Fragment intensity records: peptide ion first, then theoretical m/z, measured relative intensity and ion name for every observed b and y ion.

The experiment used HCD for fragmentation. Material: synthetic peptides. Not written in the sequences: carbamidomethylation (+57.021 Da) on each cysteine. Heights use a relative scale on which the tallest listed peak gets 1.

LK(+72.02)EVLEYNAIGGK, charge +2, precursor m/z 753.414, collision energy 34
147.113   0.336 <y1+>
204.134   0.097 <y2+>
261.156   0.479 <y3+>
314.207   1.000 <b2+>
374.240   0.298 <y4+>
443.250   0.721 <b3+>
445.277   0.250 <y5+>
542.318   0.141 <b4+>
559.320   0.278 <y6+>
680.361   0.038 <b12++>
722.383   0.391 <y7+>
851.426   0.544 <y8+>
964.510   0.653 <y9+>
1063.578   0.461 <y10+>
1132.589   0.048 <b9+>
1192.621   0.726 <y11+>

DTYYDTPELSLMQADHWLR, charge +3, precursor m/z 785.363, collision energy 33
175.119   0.377 <y1+>
217.082   0.428 <b2+>
288.203   0.138 <y2+>
380.145   0.201 <b3+>
474.282   0.199 <y3+>
543.209   0.067 <b4+>
611.341   0.585 <y4+>
628.814   0.080 <y10++>
685.356   0.191 <y11++>
726.368   0.221 <y5+>
749.877   0.080 <y12++>
797.405   0.344 <y6+>
798.404   1.000 <y13++>
848.927   0.199 <y14++>
906.441   0.181 <y15++>
925.464   0.508 <y7+>
987.973   0.080 <y16++>
1056.504   0.785 <y8+>
1169.588   0.387 <y9+>
1256.620   0.769 <y10+>
1369.704   0.283 <y11+>
1498.747   0.115 <y12+>
1595.800   0.164 <y13+>

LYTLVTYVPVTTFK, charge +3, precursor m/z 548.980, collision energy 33
147.113   0.064 <y1+>
277.155   0.093 <b2+>
294.181   0.123 <y2+>
298.176   0.088 <y5++>
346.703   0.313 <y6++>
378.202   0.107 <b3+>
395.229   0.132 <y3+>
396.237   0.023 <y7++>
491.286   0.040 <b4+>
496.277   0.277 <y4+>
590.355   0.039 <b5+>
595.345   0.107 <y5+>
691.403   0.047 <b6+>
692.398   1.000 <y6+>
791.466   0.047 <y7+>
954.529   0.036 <y8+>
1055.577   0.037 <y9+>
1154.646   0.019 <y10+>

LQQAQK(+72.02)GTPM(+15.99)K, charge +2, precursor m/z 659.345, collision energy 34
147.113   0.100 <y1+>
242.150   0.896 <b2+>
370.208   0.194 <b3+>
391.201   1.000 <y3+>
492.249   0.113 <y4+>
549.270   0.345 <y5+>
749.386   0.184 <y6+>
877.445   0.098 <y7+>
948.482   0.441 <y8+>
1076.541   0.477 <y9+>

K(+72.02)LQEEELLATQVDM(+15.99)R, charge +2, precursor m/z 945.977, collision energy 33
175.119   0.279 <y1+>
314.207   0.590 <b2+>
322.154   0.588 <y2+>
437.181   0.204 <y3+>
442.266   1.000 <b3+>
536.250   0.120 <y4+>
571.309   0.164 <b4+>
664.308   0.218 <y5+>
700.351   0.095 <b5+>
765.356   0.430 <y6+>
829.394   0.181 <b6+>
836.393   0.781 <y7+>
942.478   0.124 <b7+>
949.477   0.414 <y8+>
1062.561   0.242 <y9+>
1191.604   0.256 <y10+>
1320.646   0.261 <y11+>
1449.689   0.166 <y12+>
1577.748   0.158 <y13+>

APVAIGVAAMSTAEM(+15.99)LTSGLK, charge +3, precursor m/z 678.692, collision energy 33
147.113   0.720 <y1+>
169.097   0.446 <b2+>
260.197   0.325 <y2+>
268.166   0.645 <b3+>
317.218   0.192 <y3+>
339.203   0.581 <b4+>
404.250   0.541 <y4+>
447.734   0.059 <y8++>
452.287   0.379 <b5+>
505.298   0.651 <y5+>
509.308   0.232 <b6+>
608.377   0.549 <b7+>
618.382   0.445 <y6+>
678.331   0.240 <y13++>
679.414   0.727 <b8+>
750.451   1.000 <b9+>
765.417   0.374 <y7+>
881.491   0.208 <b10+>
894.460   0.665 <y8+>
965.497   0.538 <y9+>
1066.545   0.223 <y10+>
1153.577   0.341 <y11+>

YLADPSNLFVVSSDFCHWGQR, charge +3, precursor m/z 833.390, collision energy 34
175.119   0.683 <y1+>
277.155   0.987 <b2+>
342.172   0.075 <y5++>
348.192   0.187 <b3+>
360.199   0.280 <y3+>
463.219   0.131 <b4+>
546.278   0.207 <y4+>
596.751   0.098 <y9++>
683.337   0.179 <y5+>
689.802   0.189 <y11++>
739.336   0.130 <y12++>
812.870   0.146 <y13++>
843.368   0.200 <y6+>
990.436   0.481 <y7+>
1018.476   0.127 <y17++>
1105.463   0.112 <y8+>
1192.495   0.277 <y9+>
1279.527   0.932 <y10+>
1378.596   1.000 <y11+>
1477.664   0.533 <y12+>
1624.733   0.337 <y13+>

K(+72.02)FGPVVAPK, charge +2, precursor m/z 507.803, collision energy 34
147.113   0.279 <y1+>
244.166   0.847 <y2+>
305.700   0.017 <y6++>
315.203   0.472 <y3+>
334.211   0.015 <y7++>
348.192   0.131 <b2+>
405.213   0.176 <b3+>
414.271   0.193 <y4+>
434.750   0.141 <b8++>
601.334   0.074 <b5+>
610.392   0.186 <y6+>
667.414   1.000 <y7+>
700.403   0.027 <b6+>
771.440   0.236 <b7+>
814.482   0.462 <y8+>
868.493   0.034 <b8+>

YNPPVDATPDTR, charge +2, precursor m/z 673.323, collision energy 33
175.119   0.121 <y1+>
276.167   0.654 <y2+>
278.114   0.147 <b2+>
375.166   0.014 <b3+>
388.183   0.023 <y7++>
486.243   0.183 <y9++>
488.246   0.078 <y4+>
534.770   1.000 <y10++>
589.294   0.034 <y5+>
660.331   0.136 <y6+>
775.358   0.189 <y7+>
874.427   0.099 <y8+>
971.479   0.342 <y9+>
1068.532   0.181 <y10+>

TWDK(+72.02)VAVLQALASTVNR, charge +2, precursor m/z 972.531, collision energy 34
175.119   0.254 <y1+>
288.134   0.193 <b2+>
289.162   0.052 <y2+>
388.230   0.054 <y3+>
403.161   0.152 <b3+>
489.278   0.106 <y4+>
576.310   0.189 <y5+>
603.277   0.191 <b4+>
647.347   0.212 <y6+>
702.346   0.056 <b5+>
760.431   0.185 <y7+>
773.383   0.063 <b6+>
831.468   0.230 <y8+>
959.527   0.476 <y9+>
1072.611   0.780 <y10+>
1171.679   0.415 <y11+>
1242.716   1.000 <y12+>
1341.785   0.309 <y13+>
1541.901   0.074 <y14+>
1656.928   0.141 <y15+>